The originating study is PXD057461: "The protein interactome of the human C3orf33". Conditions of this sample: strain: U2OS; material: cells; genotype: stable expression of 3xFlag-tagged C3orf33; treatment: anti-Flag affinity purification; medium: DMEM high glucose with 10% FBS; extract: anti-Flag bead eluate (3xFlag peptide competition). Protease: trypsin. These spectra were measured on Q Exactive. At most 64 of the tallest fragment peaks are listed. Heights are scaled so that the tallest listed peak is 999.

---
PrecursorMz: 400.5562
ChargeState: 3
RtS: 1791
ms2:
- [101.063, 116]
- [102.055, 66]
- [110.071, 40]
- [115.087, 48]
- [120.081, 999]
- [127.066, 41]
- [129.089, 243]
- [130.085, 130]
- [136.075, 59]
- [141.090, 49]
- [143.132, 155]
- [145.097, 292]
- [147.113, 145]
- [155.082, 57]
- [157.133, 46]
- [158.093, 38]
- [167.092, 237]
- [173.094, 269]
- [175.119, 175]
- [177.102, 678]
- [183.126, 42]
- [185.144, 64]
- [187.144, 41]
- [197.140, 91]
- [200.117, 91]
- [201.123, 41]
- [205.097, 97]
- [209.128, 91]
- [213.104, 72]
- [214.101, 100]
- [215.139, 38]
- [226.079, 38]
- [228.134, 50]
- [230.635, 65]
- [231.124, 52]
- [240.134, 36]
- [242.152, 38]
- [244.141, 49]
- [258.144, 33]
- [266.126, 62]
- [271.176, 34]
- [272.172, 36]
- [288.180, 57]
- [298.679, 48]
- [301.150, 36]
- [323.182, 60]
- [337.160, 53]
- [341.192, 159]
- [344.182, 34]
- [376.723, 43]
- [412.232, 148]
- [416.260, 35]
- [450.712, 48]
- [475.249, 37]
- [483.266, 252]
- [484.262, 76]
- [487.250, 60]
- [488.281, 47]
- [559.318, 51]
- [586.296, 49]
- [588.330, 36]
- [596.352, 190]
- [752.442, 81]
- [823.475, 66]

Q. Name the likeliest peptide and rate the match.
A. {"GFTAAGVLAAH(cam)K": "90%"}

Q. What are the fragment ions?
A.
immonium H	110.07
immonium F	120.08
y1-NH3	130.09
internal-TA-CO	145.10
y1	147.11
internal-TA-H2O	155.08
internal-TA	173.09
a2	177.10
b2	205.10
internal-AGV	228.13
internal-AH(cam)	266.13
y5²⁺	298.68
internal-TAAG	301.15
y2-H2O	323.18
internal-AAH(cam)	337.16
y2	341.19
y7²⁺	376.72
y3	412.23
y4	483.27
b7-H2O	586.30
y5	596.35
y7	752.44
y8	823.48

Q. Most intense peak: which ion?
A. The ion immonium F accounts for m/z 120.081: the immonium ion of phenylalanine.

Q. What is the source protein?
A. Pyrroline-5-carboxylate reductase 1, mitochondrial (PYCR1, P32322), residues 18 to 29.

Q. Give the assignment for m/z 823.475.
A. m/z 823.475 = y8; the last 8 residues (AGVLAAHK), charge 1+.

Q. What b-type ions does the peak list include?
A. b2.